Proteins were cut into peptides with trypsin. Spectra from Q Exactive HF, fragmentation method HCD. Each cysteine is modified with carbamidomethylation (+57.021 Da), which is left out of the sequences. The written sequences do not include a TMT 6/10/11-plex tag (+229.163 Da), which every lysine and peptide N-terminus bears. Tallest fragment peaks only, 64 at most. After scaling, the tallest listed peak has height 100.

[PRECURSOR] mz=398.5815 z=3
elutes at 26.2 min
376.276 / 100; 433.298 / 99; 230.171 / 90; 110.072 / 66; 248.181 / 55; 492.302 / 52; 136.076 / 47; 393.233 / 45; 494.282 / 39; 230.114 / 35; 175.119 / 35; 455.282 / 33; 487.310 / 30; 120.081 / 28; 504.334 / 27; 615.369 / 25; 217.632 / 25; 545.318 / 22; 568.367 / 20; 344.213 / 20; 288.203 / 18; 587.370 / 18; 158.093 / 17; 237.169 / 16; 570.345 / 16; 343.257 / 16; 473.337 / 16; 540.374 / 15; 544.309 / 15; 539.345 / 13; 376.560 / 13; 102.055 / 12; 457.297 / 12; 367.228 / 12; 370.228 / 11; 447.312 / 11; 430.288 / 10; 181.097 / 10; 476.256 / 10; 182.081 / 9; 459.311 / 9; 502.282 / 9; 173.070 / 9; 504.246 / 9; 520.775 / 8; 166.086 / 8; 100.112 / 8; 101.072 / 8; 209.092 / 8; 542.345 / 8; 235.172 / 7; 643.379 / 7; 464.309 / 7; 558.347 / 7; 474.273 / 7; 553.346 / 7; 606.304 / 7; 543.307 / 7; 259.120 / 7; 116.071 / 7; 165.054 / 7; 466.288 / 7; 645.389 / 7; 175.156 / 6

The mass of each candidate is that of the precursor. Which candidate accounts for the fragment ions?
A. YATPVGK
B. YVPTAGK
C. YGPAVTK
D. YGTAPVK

The answer is B. The b and y ions that match come to 3 for A, 5 for B, 2 for C and 2 for D.

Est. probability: 95%
Interpreted peaks: 136.08 immonium Y; 230.11 internal TAG; 230.17 tag ion; 376.28 y1; 393.23 b1; 433.30 y2; 464.31 a2; 487.31 y3-NH3; 492.30 b2; 504.33 y3; 587.37 y4-H2O